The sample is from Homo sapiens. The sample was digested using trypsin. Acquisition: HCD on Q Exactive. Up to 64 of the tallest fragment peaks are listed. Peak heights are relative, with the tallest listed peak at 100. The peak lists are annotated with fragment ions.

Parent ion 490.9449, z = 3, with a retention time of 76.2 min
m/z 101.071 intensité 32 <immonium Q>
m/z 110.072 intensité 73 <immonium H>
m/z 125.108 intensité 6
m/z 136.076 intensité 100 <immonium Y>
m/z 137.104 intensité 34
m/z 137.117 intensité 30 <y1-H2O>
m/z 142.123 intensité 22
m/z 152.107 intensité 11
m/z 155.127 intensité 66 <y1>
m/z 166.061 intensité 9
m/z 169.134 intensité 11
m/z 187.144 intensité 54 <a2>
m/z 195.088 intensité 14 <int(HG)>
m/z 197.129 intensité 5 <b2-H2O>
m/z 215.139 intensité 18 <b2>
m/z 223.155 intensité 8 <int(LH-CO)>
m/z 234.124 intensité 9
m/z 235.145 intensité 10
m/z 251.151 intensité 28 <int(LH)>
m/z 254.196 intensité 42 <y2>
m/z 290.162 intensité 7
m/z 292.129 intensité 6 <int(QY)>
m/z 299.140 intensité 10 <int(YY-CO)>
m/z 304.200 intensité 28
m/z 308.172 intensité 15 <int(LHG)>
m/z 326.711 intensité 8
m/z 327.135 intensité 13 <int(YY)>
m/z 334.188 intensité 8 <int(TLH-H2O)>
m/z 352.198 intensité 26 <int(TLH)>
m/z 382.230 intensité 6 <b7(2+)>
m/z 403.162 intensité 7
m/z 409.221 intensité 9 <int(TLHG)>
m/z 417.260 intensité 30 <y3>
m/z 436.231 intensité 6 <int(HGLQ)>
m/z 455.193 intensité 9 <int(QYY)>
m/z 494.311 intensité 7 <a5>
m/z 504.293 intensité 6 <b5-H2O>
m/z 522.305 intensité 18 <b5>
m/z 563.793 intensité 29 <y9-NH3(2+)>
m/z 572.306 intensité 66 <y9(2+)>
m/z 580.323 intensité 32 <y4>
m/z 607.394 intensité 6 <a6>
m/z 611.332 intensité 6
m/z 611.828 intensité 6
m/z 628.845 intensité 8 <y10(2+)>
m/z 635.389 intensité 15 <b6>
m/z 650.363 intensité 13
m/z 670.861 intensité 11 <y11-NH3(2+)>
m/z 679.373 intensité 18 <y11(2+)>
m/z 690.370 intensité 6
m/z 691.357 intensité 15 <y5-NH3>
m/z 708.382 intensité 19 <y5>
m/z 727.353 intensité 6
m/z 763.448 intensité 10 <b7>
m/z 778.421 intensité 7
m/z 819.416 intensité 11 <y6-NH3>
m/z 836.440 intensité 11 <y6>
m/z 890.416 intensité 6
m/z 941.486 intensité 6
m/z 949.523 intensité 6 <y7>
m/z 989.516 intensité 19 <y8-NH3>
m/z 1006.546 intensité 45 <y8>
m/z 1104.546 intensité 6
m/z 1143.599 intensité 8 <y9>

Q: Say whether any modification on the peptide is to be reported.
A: Yes; a heavy SILAC label on K12.

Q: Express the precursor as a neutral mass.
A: Computed: 1469.813 Da. Method: (m/z − 1.00728) × 3.

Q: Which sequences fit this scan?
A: LTLHGLQQYYVK(+8)
P(correct): 99%

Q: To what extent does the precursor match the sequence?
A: theoretical_mz=490.9447; error=+0.5 ppm.